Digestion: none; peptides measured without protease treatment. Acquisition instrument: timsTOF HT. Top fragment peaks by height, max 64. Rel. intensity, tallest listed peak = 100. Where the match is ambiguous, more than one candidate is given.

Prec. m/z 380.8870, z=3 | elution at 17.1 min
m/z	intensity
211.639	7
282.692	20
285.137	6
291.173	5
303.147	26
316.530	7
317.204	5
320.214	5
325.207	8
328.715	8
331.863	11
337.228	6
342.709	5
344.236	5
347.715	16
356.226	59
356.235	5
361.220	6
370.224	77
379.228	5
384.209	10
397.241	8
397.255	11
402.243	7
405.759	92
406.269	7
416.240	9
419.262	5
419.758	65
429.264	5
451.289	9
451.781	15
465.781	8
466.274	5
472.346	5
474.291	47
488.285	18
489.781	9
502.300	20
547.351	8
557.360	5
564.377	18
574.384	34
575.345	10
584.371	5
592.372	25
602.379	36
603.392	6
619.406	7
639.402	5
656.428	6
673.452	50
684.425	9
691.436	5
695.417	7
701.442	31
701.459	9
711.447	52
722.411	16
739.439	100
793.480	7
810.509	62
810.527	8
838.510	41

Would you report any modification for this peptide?
Negative.

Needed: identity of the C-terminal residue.
Phenylalanine (F).

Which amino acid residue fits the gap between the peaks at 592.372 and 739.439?
The residue mass of phenylalanine (F) is 147.068, which matches the gap of 147.067.

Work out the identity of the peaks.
[(303.147, "y2 +HF"), (502.300, "y8^2"), (211.639, "b3^2 +HKR"), (592.372, "b5 +GL"), (739.439, "b6 +F"), (370.224, "b6^2"), (838.510, "b7 +V"), (419.758, "b7^2"), (488.285, "b8^2 +H"), (285.137, "y2-18"), (384.209, "y3-18"), (575.345, "b5-17"), (722.411, "b6-17"), (361.220, "b6-18^2"), (564.377, "a5"), (711.447, "a6"), (810.509, "a7")]

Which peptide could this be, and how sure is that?
HKRGLFVHF
Probability: 0.99

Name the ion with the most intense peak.
Peak m/z 739.439 -> b6: the first 6 residues (HKRGLF), charge 1+.

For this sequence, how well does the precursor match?
The expected m/z is 380.8857, making the error +3.4 ppm.

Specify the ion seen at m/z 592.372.
m/z: 592.372 | Ion: b5 | Description: the first 5 residues (HKRGL), charge 1+

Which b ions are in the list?
b3, b5, b6, b7 and b8.